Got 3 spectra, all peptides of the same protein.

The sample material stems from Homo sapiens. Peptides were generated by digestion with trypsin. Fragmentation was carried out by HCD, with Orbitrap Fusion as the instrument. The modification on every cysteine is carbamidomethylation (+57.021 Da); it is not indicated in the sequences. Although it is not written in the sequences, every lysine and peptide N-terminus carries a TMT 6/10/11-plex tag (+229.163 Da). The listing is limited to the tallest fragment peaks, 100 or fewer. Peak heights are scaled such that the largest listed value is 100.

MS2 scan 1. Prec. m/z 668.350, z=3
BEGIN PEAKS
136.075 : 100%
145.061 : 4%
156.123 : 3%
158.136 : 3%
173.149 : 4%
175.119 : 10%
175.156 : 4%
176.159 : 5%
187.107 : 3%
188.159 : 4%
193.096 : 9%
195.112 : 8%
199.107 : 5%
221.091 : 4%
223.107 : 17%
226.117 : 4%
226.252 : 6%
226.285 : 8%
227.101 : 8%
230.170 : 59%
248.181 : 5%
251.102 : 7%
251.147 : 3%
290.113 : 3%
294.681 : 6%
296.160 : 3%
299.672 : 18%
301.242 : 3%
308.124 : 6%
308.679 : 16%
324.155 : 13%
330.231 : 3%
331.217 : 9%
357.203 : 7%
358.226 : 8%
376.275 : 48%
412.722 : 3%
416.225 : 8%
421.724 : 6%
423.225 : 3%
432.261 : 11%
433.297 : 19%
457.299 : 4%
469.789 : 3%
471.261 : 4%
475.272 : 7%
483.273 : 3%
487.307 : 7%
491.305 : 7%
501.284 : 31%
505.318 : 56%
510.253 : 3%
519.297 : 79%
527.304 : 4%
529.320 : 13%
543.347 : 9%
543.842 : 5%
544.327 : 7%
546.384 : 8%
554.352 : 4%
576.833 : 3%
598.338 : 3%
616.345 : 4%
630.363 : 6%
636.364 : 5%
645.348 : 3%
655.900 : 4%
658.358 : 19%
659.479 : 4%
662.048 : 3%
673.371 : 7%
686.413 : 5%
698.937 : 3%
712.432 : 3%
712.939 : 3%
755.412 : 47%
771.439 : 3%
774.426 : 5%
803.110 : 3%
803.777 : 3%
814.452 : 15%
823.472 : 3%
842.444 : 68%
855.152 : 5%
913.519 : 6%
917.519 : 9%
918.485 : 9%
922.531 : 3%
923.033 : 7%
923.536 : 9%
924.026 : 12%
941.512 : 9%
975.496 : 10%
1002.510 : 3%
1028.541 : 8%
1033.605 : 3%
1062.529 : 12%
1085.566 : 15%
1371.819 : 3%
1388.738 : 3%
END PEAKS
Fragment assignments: 136.075 [Y immonium], 145.061 [int SG], 187.107 [int VS], 193.096 [int GY-CO], 195.112 [int PP], 199.107 [int PE-CO], 221.091 [int GY], 223.107 [int YS-CO], 227.101 [int PE], 230.170 [cleaved tag], 251.102 [int YS], 290.113 [int SGY-H2O], 308.124 [int SGY], 324.155 [int PPE], 331.217 [b1], 376.275 [y1], 423.225 [int PPEV], 432.261 [b2], 487.307 [y2-H2O], 491.305 [a3], 501.284 [b3-H2O], 505.318 [y2], 510.253 [int PPEVS], 519.297 [b3], 598.338 [b4-H2O], 616.345 [b4], 755.412 [y4], 814.452 [a6], 842.444 [b6], 913.519 [a7], 941.512 [b7], 975.496 [y6], 1028.541 [b8], 1062.529 [y7], 1085.566 [b9]
Best match: TTSPPEVSGYSYEK
Conf.: 99%
Could also be: none found

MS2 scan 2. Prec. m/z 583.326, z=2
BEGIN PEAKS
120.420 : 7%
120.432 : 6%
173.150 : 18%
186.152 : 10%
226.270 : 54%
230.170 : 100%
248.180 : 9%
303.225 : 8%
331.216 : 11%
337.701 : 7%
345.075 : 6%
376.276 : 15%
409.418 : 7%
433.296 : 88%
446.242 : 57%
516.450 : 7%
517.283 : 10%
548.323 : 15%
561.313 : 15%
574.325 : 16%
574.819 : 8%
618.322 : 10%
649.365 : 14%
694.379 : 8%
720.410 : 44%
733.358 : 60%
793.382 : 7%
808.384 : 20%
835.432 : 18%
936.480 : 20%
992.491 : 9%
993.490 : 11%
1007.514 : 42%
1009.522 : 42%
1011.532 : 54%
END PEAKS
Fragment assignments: 230.170 [cleaved tag], 303.225 [a1], 331.216 [b1], 376.276 [y1], 433.296 [y2], 446.242 [b2], 517.283 [b3], 548.323 [y3], 574.325 [prec-H2O^2+], 574.819 [prec-NH3^2+], 618.322 [b4], 649.365 [y4], 720.410 [y5], 733.358 [b5], 835.432 [y6]
Best match: TDATDGK
Conf.: 99%
Could also be: none found

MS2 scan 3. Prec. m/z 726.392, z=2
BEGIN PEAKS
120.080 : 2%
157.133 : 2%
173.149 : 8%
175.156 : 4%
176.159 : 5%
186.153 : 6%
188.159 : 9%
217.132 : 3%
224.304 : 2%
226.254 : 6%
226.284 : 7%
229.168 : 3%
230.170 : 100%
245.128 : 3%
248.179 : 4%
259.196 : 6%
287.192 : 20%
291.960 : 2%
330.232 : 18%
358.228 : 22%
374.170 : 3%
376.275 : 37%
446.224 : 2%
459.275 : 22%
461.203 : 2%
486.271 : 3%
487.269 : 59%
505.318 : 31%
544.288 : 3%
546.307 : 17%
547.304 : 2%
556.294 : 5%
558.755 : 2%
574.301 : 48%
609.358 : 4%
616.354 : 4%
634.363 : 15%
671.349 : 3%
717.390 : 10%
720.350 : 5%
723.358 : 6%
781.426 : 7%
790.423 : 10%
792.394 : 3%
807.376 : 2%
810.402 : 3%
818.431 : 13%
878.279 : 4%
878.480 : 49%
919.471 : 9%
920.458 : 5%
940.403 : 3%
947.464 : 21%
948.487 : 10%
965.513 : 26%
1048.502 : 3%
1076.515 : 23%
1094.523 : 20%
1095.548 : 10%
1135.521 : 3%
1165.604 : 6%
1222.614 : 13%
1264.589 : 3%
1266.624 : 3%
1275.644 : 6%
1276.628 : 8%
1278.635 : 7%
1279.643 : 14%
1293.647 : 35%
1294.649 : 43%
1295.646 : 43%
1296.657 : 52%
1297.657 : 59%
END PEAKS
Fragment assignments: 120.080 [F immonium], 217.132 [int PF-CO], 230.170 [cleaved tag], 245.128 [int PF], 259.196 [a1], 287.192 [b1], 330.232 [a2], 358.228 [b2], 374.170 [int PFE], 376.275 [y1], 459.275 [a3], 461.203 [int ESPF], 487.269 [b3], 505.318 [y2], 546.307 [a4], 556.294 [b4-H2O], 574.301 [b4], 616.354 [y3-H2O], 634.363 [y3], 671.349 [b5], 717.390 [prec-H2O^2+], 781.426 [y4], 790.423 [a6], 818.431 [b6], 878.480 [y5], 919.471 [a7], 947.464 [b7], 948.487 [y6-NH3], 965.513 [y6], 1076.515 [b8], 1165.604 [y8]
Best match: GAESPFEEK
Conf.: 99%
Could also be: none found

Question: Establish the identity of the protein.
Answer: Microtubule-associated protein 1B (MAP1B, P46821).